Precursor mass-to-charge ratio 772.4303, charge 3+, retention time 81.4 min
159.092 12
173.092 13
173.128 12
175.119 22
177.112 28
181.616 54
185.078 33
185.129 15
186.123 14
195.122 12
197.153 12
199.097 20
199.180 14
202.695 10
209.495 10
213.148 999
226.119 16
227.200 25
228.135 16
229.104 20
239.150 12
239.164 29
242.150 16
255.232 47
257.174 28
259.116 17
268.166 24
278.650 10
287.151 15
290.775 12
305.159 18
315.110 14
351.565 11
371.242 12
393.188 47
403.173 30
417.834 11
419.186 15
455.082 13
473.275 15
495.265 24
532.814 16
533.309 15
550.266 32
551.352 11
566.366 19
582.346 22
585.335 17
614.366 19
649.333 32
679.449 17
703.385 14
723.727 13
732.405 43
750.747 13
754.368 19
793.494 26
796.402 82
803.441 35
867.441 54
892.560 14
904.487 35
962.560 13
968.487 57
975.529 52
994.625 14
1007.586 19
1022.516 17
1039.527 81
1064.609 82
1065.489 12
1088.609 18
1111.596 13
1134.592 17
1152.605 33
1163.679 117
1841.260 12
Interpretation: KPNLILNVDGVIATAFVDM[Oxidation]LR
Confidence: near certain, 99%
Stretches of unproven order: K1-I5, D18-L20
Peak annotations: 1163.679 (b11); 1064.609 (b10); 796.402 (y6); 1039.527 (y9); 968.487 (y8); 867.441 (y7); 975.529 (y9-CH4SO); 732.405 (y6-CH4SO); 803.441 (y7-CH4SO); 904.487 (y8-CH4SO); 1152.605 (y10); 649.333 (y5); 550.266 (y4); 793.494 (b7); 175.119 (y1); 582.346 (b11^2+); 566.366 (b5); 1007.586 (b9); 1088.609 (y10-CH4SO); 585.335 (y5-CH4SO); 679.449 (b6); 1134.592 (y10-H2O); 532.814 (b10^2+); 892.560 (b8); 371.242 (y3-CH4SO); 551.352 (PNLIL internal)

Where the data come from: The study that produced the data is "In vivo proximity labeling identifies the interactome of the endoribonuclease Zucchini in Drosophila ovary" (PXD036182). Sample from Drosophila melanogaster. Recorded for this sample: material: ovary; extract: streptavidin-enriched biotinylated peptides. Enzyme used for proteolysis: trypsin. Setup: Orbitrap Eclipse, HCD.